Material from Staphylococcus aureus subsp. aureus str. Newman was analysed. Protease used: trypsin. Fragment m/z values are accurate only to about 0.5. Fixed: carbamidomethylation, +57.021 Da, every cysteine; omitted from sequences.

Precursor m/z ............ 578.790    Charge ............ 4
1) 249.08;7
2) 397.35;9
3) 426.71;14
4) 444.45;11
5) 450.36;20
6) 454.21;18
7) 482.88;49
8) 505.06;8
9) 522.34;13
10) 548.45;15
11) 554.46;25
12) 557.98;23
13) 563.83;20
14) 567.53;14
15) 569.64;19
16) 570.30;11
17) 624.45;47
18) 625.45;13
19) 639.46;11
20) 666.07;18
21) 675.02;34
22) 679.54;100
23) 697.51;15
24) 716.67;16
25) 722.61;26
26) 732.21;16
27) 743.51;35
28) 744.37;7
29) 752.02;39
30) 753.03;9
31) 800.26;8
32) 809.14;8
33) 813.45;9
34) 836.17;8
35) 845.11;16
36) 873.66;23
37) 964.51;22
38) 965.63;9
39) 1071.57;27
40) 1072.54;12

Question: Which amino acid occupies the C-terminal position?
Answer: Lysine, written K.

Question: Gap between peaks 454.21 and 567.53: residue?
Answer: With a residue mass of 113.08, leucine or isoleucine (L/I) matches the gap of 113.32.

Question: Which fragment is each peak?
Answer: 454.21 = y4+, 567.53 = y5+ +L, 624.45 = y6+ +G, 964.51 = y9+ +PGW, 743.51 = y14++, 800.26 = y15++ +N, 679.54 = y19+++, 722.61 = y20+++ +E, 639.46 = b11++, 426.71 = b11+++, 675.02 = b12++ +A, 450.36 = b12+++, 752.02 = b14++ +PG, 845.11 = b15++ +W, 563.83 = b15+++, 873.66 = b16++ +G, 666.07 = b12-H2O++, 249.08 = a2+, 482.88 = b13+++ or y9++, 836.17 = y16++ or b15-H2O++, 625.45 = y6+ isotope, 965.63 = y9+ isotope

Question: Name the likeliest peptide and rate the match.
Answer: FENK[Label:13C(6)15N(2)]DANGQQHAPGWGLDALK[Label:13C(6)15N(2)]
Assignment confidence: 99%

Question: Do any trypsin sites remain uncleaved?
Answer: No missed cleavages.

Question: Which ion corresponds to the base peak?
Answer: The identity of the m/z 679.54 peak is y19+++: the last 19 residues (NKDANGQQHAPGWGLDALK), charge 3+.

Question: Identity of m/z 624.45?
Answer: m/z 624.45 = y6+; the last 6 residues (GLDALK), charge 1+.